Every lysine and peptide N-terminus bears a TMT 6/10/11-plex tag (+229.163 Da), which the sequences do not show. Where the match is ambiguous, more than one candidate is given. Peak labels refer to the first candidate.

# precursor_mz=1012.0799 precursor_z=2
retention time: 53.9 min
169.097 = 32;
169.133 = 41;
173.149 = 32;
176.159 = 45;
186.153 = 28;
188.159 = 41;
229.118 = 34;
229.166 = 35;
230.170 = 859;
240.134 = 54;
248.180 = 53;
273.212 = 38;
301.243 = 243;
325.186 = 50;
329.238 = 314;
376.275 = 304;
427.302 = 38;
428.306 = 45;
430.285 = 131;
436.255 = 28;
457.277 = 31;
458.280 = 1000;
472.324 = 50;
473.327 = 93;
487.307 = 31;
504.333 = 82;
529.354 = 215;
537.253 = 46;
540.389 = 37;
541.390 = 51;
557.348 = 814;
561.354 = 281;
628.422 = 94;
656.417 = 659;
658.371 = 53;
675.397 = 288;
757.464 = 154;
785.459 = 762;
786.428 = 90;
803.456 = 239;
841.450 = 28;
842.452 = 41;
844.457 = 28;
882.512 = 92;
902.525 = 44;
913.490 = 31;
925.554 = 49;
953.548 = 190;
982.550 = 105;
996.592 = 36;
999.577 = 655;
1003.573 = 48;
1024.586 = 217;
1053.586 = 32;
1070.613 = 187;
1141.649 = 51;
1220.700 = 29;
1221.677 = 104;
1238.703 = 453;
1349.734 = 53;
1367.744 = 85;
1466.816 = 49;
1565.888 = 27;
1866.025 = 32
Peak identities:
m/z 376.275: y1+
m/z 504.333: y2+
m/z 561.354: y3+
m/z 675.397: y4+
m/z 803.456: y5+
m/z 902.525: y6+
m/z 999.577: y7+
m/z 1070.613: y8+
m/z 1141.649: y9+
m/z 1238.703: y10+
m/z 1367.744: y11+
m/z 1466.816: y12+
m/z 1565.888: y13+
m/z 329.238: b1+
m/z 458.280: b2+
m/z 557.348: b3+
m/z 656.417: b4+
m/z 785.459: b5+
m/z 882.512: b6+
m/z 953.548: b7+
m/z 1024.586: b8+
m/z 1220.700: b10+
m/z 487.307: y2-NH3+
m/z 658.371: y4-NH3+
m/z 786.428: y5-NH3+
m/z 982.550: y7-NH3+
m/z 1053.586: y8-NH3+
m/z 1221.677: y10-NH3+
m/z 1349.734: y11-H2O+
m/z 301.243: a1+
m/z 430.285: a2+
m/z 529.354: a3+
m/z 628.422: a4+
m/z 757.464: a5+
m/z 925.554: a7+
m/z 996.592: a8+
m/z 1003.573: prec-NH3++
m/z 169.097: int(PA)
m/z 229.118: int(EV)
m/z 240.134: int(PAA)
m/z 325.186: int(PVQ)
m/z 436.255: int(PAAPV)
m/z 230.170: intact tag
Candidate peptides:
1. VEVVEPAAPVQNGQK, very high, 99%
Modifications: only the fixed ones
Calculated mass: 2022.1515 Da
Matched intensity: 92%
Backbone bonds with an ion: 14 of 14
Organism: Drosophila melanogaster

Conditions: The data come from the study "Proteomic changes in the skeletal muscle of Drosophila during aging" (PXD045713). Biological source: Drosophila melanogaster. Sample conditions: run type: fraction series; strain: w1118; material: thorax (skeletal muscle), male; mixed conditions: age 1 week and 8 weeks; fraction: 11. Proteolytic enzyme: trypsin. Instrument: Orbitrap Fusion (fragmentation by HCD).